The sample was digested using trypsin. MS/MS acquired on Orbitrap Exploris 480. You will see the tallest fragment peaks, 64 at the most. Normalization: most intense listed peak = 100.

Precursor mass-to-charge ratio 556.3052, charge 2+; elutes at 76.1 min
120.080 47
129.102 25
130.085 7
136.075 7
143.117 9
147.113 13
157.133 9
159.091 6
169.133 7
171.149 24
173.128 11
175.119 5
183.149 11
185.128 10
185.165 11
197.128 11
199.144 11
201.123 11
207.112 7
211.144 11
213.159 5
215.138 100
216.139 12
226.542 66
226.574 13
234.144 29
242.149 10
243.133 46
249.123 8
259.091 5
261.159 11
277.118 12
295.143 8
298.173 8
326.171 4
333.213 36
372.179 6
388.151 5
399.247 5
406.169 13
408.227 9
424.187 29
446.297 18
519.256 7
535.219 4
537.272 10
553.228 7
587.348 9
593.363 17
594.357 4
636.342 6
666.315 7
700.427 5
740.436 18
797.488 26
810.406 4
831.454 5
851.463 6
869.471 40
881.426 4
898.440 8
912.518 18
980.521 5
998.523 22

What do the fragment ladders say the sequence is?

Neutral mass 1110.596 Da (precursor m/z 556.3052, 2+).

y ladder (C-terminus first), start = water + proton (19.018):
y1 147.113: +128.095 = K
y2 234.144: +87.031 = S
y3 333.213: +99.069 = V
y4 446.297: +113.084 = L/I
y5 593.363: +147.066 = F
y6 740.436: +147.073 = F
y7 869.471: +129.035 = E
y8 998.523: +129.052 = E
Remainder from the last y ion to MH+: 113.08 = L/I

We read the b series from the N-terminus, starting from a proton (1.007):
b2 243.133: +242.126 = perhaps E + L/I, or K + N (order unknown)
b3 372.179: +129.046 = E
b5 666.315: +294.136 = a mass that would fit F + F

We match the spectrum to LEEFFIVSK, calculated mass 1110.596 Da. Note that the steps do not separate L from I.

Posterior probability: 99%
Fragment matches:
147.113: y1
234.144: y2
333.213: y3
446.297: y4
593.363: y5
740.436: y6
869.471: y7
998.523: y8
243.133: b2
372.179: b3
666.315: b5
129.102: y1-H2O
130.085: y1-NH3
851.463: y7-H2O
980.521: y8-H2O
215.138: a2
185.165: int(IV-CO)
213.159: int(IV)
249.123: int(EF-CO)
259.091: int(EE)
261.159: int(FI)
277.118: int(EF)
295.143: int(FF)
408.227: int(FFI)
424.187: int(EFF)
537.272: int(EFFI)
553.228: int(EEFF)
120.080: imm. F
216.139: a2 13C